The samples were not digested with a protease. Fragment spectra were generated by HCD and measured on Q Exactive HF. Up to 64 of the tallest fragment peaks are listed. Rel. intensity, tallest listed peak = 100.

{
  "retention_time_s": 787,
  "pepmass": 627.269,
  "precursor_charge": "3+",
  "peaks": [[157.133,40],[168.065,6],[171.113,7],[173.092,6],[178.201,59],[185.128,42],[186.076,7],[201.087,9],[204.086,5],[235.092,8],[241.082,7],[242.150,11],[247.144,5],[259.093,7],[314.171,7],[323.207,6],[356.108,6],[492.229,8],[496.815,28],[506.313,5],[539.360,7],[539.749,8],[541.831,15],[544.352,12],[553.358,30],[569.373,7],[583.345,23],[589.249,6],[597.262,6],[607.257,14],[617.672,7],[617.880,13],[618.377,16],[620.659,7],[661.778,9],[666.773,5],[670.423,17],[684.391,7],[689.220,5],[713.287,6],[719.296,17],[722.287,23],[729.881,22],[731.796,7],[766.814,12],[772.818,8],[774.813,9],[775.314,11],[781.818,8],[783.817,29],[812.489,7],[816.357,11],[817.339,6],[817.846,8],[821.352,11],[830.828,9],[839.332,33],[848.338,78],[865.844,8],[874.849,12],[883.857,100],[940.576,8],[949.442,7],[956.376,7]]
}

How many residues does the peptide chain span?
16 residues.

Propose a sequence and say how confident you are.
IAEEDEDEKVDDKETD, probability 0.99

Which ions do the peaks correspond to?
  157.133 a2
  173.092 int AE-CO
  185.128 b2
  201.087 int AE
  235.092 y2
  241.082 int EE-H2O
  259.093 int EE
  314.171 b3
  492.229 y4
  539.749 y9^2+
  589.249 y5-H2O
  597.262 y10^2+
  607.257 y5
  661.778 y11^2+
  719.296 y12^2+
  722.287 y6
  774.813 y13-H2O^2+
  775.314 y13-H2O^2+ isotope
  783.817 y13^2+
  821.352 y7
  839.332 y14-H2O^2+
  848.338 y14^2+
  874.849 y15-H2O^2+
  883.857 y15^2+
  949.442 y8

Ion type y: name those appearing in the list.
y2, y4, y5, y6, y7, y8, y9, y10, y11, y12, y13, y14 and y15.

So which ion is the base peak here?
m/z 883.857 is identified as y15^2+, representing the last 15 residues (AEEDEDEKVDDKETD), charge 2+.

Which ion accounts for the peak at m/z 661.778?
The annotation at m/z 661.778 is y11^2+, which stands for the last 11 residues (EDEKVDDKETD), charge 2+.

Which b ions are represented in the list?
b2 and b3.